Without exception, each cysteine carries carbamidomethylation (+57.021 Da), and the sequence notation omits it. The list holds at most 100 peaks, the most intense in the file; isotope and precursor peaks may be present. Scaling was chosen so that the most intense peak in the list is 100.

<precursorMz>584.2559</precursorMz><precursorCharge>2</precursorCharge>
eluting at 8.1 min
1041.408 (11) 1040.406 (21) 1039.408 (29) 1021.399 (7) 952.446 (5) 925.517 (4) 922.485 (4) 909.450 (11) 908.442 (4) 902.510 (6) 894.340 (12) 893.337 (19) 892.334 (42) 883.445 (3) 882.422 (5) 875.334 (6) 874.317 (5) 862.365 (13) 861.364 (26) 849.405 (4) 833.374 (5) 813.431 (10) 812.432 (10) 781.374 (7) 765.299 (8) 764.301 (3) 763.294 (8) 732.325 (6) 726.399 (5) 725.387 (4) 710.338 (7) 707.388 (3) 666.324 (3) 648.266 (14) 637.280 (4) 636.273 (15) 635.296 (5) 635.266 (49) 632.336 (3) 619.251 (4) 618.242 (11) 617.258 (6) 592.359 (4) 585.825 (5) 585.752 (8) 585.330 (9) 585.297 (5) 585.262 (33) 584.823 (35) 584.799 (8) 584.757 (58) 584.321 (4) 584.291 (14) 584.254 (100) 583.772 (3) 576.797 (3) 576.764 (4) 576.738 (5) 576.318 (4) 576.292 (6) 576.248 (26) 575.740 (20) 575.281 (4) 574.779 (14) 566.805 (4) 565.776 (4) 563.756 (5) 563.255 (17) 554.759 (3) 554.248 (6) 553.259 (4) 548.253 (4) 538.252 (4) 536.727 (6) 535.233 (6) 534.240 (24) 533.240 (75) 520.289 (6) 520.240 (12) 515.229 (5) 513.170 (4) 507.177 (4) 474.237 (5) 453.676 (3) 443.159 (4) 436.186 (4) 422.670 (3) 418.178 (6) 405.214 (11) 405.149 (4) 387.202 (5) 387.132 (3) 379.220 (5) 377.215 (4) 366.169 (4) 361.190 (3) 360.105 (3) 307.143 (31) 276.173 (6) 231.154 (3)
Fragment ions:
276.173,b2+
307.143,y2+
360.105,internal EDD
377.215,a3+
387.132,internal PEC
387.202,b3-H2O+
405.214,b3+
418.178,y3-H2O+
422.670,b7-NH3++
436.186,y3+
515.229,y4-H2O+
520.240,b4+
533.240,y4+
534.240,y4+ M+1
575.740,p-NH3++
584.254,p++
584.757,p++ M+1
585.262,p++ M+2
617.258,b5-H2O+
618.242,b5-NH3+
619.251,b5-NH3+ M+1
635.266,b5+
636.273,b5+ M+1
637.280,b5+ M+2
648.266,y5+
732.325,b6+
763.294,y6+
764.301,y6+ M+1
833.374,a7+
861.364,b7+
862.365,b7+ M+1
874.317,y7-H2O+
892.334,y7+
893.337,y7+ M+1
894.340,y7+ M+2
1021.399,b8+
1039.408,y8+
1040.406,y8+ M+1
1041.408,y8+ M+2
Shortlist:
- KFEDDPECK (prob. 0.99)
Chemical formula: C49H74N12O19S; Calculated monoisotopic mass: 1166.4914 Da; Precursor error: +5.0 ppm; Intensity explained: 65%; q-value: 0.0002; Order not shown by the fragments: none

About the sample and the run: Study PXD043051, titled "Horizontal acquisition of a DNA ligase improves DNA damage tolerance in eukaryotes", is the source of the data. Source species: Adineta vaga. Sample conditions: material: whole animal soluble protein extract. Digestion enzyme: trypsin. The mass spectrometer was timsTOF Pro.